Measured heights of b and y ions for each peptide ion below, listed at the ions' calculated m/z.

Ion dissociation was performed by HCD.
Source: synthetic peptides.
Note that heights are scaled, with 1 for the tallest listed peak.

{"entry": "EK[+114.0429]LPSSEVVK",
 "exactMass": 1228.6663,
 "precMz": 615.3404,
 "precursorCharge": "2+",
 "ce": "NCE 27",
 "msms": {"147.113": [0.06, "y1"],"246.181": [0.05, "y2"],"345.250": [0.03, "y3"],"372.188": [0.12, "b2"],"474.292": [0.01, "y4"],"485.272": [0.18, "b3"],"492.753": [0.02, "b8^2"],"550.819": [0.02, "y9^2"],"561.324": [0.02, "y5"],"648.356": [0.05, "y6"],"745.409": [1.00, "y7"],"858.493": [0.38, "y8"],"885.431": [0.02, "b7"],"984.500": [0.02, "b8"],"1083.568": [0.02, "b9"]}}

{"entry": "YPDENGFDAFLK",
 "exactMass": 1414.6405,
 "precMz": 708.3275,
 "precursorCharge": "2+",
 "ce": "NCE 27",
 "msms": {"147.113": [0.16, "y1"],"260.197": [0.11, "y2"],"261.123": [0.09, "b2"],"376.150": [0.07, "b3"],"407.265": [0.04, "y3"],"478.302": [0.13, "y4"],"505.193": [0.07, "b4"],"593.329": [0.04, "y5"],"619.236": [0.04, "b5"],"626.796": [1.00, "y11^2"],"740.398": [0.02, "y6"],"797.419": [0.11, "y7"],"911.462": [0.11, "y8"],"938.353": [0.04, "b8"],"1009.390": [0.04, "b9"],"1040.505": [0.07, "y9"],"1155.532": [0.20, "y10"],"1252.584": [0.07, "y11"]}}

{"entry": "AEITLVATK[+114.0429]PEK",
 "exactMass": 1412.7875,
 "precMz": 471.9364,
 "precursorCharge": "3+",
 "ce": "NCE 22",
 "msms": {"147.113": [0.06, "y1"],"201.087": [0.90, "b2"],"276.155": [0.02, "y2"],"308.177": [0.04, "y4^2"],"314.171": [0.10, "b3"],"358.701": [0.19, "y5^2"],"373.208": [0.73, "y3"],"394.219": [0.31, "y6^2"],"415.219": [0.20, "b4"],"443.753": [0.16, "y7^2"],"500.295": [0.26, "y8^2"],"528.303": [0.26, "b5"],"550.819": [0.38, "y9^2"],"607.361": [1.00, "y10^2"],"615.346": [0.25, "y4"],"627.371": [0.20, "b6"],"671.882": [0.13, "y11^2"],"698.408": [0.06, "b7"],"716.394": [0.52, "y5"],"787.431": [0.86, "y6"],"799.456": [0.01, "b8"],"886.499": [0.30, "y7"],"999.583": [0.12, "y8"],"1100.631": [0.04, "y9"]}}

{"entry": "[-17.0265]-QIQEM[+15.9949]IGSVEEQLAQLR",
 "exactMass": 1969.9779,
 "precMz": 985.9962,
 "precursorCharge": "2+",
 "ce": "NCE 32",
 "msms": {"175.119": [0.16, "y1"],"225.123": [0.04, "b2"],"288.203": [0.15, "y2"],"353.182": [0.42, "b3"],"416.262": [0.22, "y3"],"482.225": [0.58, "b4"],"487.299": [0.24, "y4"],"600.383": [0.13, "y5"],"629.260": [0.53, "b5"],"728.441": [0.15, "y6"],"742.344": [0.13, "b6"],"799.365": [0.07, "b7"],"857.484": [0.20, "y7"],"886.398": [0.02, "b8"],"986.527": [0.79, "y8"],"1085.595": [0.19, "y9"],"1172.627": [0.23, "y10"],"1229.648": [1.00, "y11"],"1342.733": [0.31, "y12"],"1489.768": [0.03, "y13"]}}

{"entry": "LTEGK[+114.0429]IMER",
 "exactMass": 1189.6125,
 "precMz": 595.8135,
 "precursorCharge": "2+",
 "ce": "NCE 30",
 "msms": {"175.119": [0.22, "y1"],"215.139": [0.31, "b2"],"304.162": [0.15, "y2"],"344.182": [0.02, "b3"],"395.716": [0.05, "y5^2"],"424.226": [0.09, "y6^2"],"435.202": [0.38, "y3"],"488.748": [0.08, "y7^2"],"539.271": [0.41, "y8^2"],"548.286": [0.51, "y4"],"643.341": [0.08, "b5"],"756.425": [0.03, "b6"],"790.424": [0.18, "y5"],"847.445": [0.93, "y6"],"976.488": [1.00, "y7"],"1077.536": [0.31, "y8"]}}

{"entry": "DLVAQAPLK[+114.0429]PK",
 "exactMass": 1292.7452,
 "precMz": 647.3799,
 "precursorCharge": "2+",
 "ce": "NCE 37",
 "msms": {"147.113": [0.24, "y1"],"229.118": [1.00, "b2"],"244.166": [0.29, "y2"],"328.187": [0.24, "b3"],"399.224": [0.15, "b4"],"486.303": [0.29, "y3"],"696.440": [0.92, "y5"],"767.477": [0.44, "y6"],"895.536": [0.09, "y7"],"966.573": [0.46, "y8"],"1065.641": [0.07, "y9"]}}

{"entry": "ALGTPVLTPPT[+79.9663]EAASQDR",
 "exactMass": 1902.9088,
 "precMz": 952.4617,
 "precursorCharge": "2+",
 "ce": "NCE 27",
 "msms": {"175.119": [0.05, "y1"],"185.128": [0.04, "b2"],"242.150": [0.03, "b3"],"343.198": [0.10, "b4"],"505.237": [0.03, "y4"],"539.319": [0.07, "b6"],"576.240": [0.10, "y10^2"],"647.311": [0.04, "y6"],"652.403": [0.10, "b7"],"753.451": [0.15, "b8"],"776.353": [0.06, "y7"],"781.367": [0.54, "y14^2"],"860.401": [0.03, "y16^2"],"1151.473": [1.00, "y10"],"1252.521": [0.27, "y11"],"1365.605": [0.09, "y12"],"1464.673": [0.04, "y13"],"1561.726": [0.10, "y14"]}}

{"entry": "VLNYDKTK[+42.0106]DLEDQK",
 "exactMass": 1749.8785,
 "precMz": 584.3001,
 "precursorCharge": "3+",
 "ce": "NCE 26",
 "msms": {"147.113": [0.01, "y1"],"213.160": [0.14, "b2"],"275.171": [0.07, "y2"],"327.203": [0.03, "b3"],"390.198": [0.02, "y3"],"519.241": [0.02, "y4"],"573.804": [0.03, "y9^2"],"631.317": [0.08, "y10^2"],"632.325": [0.04, "y5"],"712.849": [0.18, "y11^2"],"747.352": [0.04, "y6"],"769.870": [1.00, "y12^2"],"826.412": [0.22, "y13^2"],"917.457": [0.01, "y7"],"1018.505": [0.03, "y8"]}}

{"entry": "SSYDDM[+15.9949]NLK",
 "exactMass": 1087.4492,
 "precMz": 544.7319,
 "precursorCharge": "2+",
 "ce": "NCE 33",
 "msms": {"147.113": [0.12, "y1"],"175.071": [0.30, "b2"],"260.197": [0.08, "y2"],"374.240": [0.11, "y3"],"453.162": [0.01, "b4"],"457.700": [0.11, "y7^2"],"521.275": [0.16, "y4"],"636.302": [0.37, "y5"],"751.329": [1.00, "y6"],"914.392": [0.44, "y7"],"1001.424": [0.05, "y8"]}}